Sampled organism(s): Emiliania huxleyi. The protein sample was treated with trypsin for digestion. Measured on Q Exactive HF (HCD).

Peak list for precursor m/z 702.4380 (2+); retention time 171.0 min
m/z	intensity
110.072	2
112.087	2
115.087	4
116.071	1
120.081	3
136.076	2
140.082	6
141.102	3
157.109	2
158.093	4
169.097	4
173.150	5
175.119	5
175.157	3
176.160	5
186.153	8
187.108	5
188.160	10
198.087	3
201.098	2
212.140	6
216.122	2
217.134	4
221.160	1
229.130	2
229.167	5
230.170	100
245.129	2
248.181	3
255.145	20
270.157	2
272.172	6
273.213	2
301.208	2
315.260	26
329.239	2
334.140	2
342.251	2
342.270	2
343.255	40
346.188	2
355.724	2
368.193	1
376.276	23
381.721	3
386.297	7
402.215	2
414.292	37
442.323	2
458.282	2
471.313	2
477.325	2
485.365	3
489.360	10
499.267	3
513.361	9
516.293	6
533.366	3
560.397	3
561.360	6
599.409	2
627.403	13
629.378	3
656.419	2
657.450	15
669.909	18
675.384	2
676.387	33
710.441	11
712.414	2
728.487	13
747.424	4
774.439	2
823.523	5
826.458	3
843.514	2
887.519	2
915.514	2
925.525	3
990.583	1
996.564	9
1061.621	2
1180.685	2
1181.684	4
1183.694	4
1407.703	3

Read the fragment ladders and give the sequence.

A precursor at m/z 702.4380 with charge 2+ means a neutral mass of 1402.861 Da.

With water plus a proton (19.018) as the starting point, the y ladder from the C-terminus reads:
y1 376.276: +357.258 = K(+229.16)
y2 489.360: +113.084 = L/I
y3 560.397: +71.037 = A
y4 657.450: +97.053 = P
y5 728.487: +71.037 = A
y6 843.514: +115.027 = D
y7 990.583: +147.069 = F
y8 1061.621: +71.038 = A
Intact peptide (MH+) less the final y ion: 342.25 = L/I with the terminal +229.16

Starting from a proton (1.007), the b series reads from the N-terminus:
b1 343.255: +342.248 = L/I with the terminal +229.16
b2 414.292: +71.037 = A
b3 561.360: +147.068 = F
b4 676.387: +115.027 = D
b5 747.424: +71.037 = A
b7 915.514: +168.090 = tentatively A + P, order unknown
Mass difference, last b ion to MH+ minus H2O: 470.34 = tentatively K(+229.16) + L/I, order unknown

Calculated mass 1402.859 Da; matched peptide (tmt)-LAFDAPALK(tmt). The steps do not tell L from I, so the letters chosen there are not shown by the ladders.

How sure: 0.99
Explained peaks: 120.081 immonium F | 230.170 tag ion | 315.260 a1 | 334.140 AFD internal | 343.255 b1 | 376.276 y1 | 386.297 a2 | 414.292 b2 | 489.360 y2 | 533.366 a3 | 560.397 y3 | 561.360 b3 | 657.450 y4 | 676.387 b4 | 728.487 y5 | 747.424 b5 | 843.514 y6 | 887.519 a7 | 915.514 b7 | 990.583 y7 | 1061.621 y8